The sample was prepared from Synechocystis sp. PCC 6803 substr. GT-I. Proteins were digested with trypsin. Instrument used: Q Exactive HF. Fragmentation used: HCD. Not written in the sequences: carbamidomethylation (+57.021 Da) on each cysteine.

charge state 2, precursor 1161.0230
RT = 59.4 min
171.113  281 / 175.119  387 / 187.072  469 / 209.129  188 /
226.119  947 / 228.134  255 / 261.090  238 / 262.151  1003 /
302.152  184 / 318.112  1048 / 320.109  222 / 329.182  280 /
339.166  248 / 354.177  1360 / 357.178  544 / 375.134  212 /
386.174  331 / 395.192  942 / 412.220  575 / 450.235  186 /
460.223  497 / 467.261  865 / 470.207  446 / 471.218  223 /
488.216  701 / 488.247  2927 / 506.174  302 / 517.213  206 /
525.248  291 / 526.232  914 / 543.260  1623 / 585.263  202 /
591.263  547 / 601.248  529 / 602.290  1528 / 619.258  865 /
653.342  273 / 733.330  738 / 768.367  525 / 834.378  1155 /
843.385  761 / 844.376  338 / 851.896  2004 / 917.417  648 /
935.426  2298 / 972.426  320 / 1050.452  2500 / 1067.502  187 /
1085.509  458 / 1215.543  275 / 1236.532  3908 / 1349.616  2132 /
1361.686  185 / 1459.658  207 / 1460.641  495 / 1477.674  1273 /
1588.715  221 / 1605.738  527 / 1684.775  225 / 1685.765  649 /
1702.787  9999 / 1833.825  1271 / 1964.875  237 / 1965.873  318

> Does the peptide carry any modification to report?
None to report.

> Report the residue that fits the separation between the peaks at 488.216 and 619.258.
Between the peaks lies a gap of 131.042, matching methionine (M), for which the residue mass is 131.040.

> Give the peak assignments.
{"175.119": "y1 +R", "262.151": "y2 +S", "488.247": "y4 +PE", "602.290": "y5 +N", "733.330": "y6 +M", "834.378": "y7 +T", "935.426": "y8 +T", "1050.452": "y9 +D", "1236.532": "y10 +W", "1349.616": "y11 +L", "1477.674": "y12 +Q", "1605.738": "y13 +Q", "1702.787": "y14 +P", "851.896": "y14++", "917.417": "y15++ +M", "1964.875": "y16 +M", "171.113": "b2 +GL", "228.134": "b3 +G", "357.178": "b4 +E", "488.216": "b5 +M", "619.258": "b6 +M", "844.376": "b8 +PQ", "972.426": "b9 +Q", "1085.509": "b10 +L", "1588.715": "b14", "471.218": "y4-NH3", "585.263": "y5-NH3", "1459.658": "y12-H2O", "1460.641": "y12-NH3", "1684.775": "y14-H2O", "1685.765": "y14-NH3", "843.385": "y14-NH3++", "339.166": "b4-H2O", "470.207": "b5-H2O", "601.248": "b6-H2O", "1067.502": "b10-H2O", "329.182": "a4", "460.223": "a5", "591.263": "a6", "187.072": "int. GE", "226.119": "int. PQ", "261.090": "int. EM", "318.112": "int. GEM", "354.177": "int. PQQ", "467.261": "int. PQQL", "543.260": "int. QLWD", "653.342": "int. PQQLW", "768.367": "int. PQQLWD", "1965.873": "y16 M+1"}

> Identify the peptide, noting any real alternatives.
GLGEMMPQQLWDTTMNPESR [0.99]